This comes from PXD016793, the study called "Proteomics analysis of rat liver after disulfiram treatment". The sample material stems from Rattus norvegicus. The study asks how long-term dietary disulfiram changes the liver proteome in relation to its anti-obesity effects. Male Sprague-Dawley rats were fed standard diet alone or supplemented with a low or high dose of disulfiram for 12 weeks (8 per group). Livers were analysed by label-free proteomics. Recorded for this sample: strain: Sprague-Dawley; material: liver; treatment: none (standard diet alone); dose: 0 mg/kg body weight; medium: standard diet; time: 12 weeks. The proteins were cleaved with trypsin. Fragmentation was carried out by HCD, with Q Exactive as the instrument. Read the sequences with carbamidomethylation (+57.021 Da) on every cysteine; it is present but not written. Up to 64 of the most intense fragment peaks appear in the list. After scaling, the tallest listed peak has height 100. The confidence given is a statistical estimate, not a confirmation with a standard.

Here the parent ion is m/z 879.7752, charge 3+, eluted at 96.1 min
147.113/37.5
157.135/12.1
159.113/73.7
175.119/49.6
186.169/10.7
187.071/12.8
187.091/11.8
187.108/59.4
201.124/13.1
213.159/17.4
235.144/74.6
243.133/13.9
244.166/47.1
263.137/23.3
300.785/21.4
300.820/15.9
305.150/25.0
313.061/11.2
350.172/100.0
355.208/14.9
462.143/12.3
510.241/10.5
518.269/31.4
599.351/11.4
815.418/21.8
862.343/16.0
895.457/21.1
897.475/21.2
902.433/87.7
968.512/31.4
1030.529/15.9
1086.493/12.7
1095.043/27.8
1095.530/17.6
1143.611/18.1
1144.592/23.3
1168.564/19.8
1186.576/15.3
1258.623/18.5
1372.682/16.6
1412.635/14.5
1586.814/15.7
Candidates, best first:
#1 SVYVGEETSVTLNDLKPATDYHAK (0.99)
Modifications: none | Precursor error: +2.6 ppm | Share of listed intensity explained: 55% | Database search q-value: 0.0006 | Source protein: Fibronectin type III domain containing 3a (Fndc3a, A0A8I6AXU9) | Location: 343-366
Marked peaks: {"y1": 147.113, "y3": 355.208, "y4": 518.269, "y8": 902.433, "y9": 1030.529, "y10": 1143.611, "y12": 1372.682, "y14": 1586.814, "y20²⁺": 1095.043, "b2": 187.108, "b3": 350.172, "y2-NH3": 201.124, "a2": 159.113, "internal GE": 187.071, "internal VY-CO": 235.144, "internal VY": 263.137}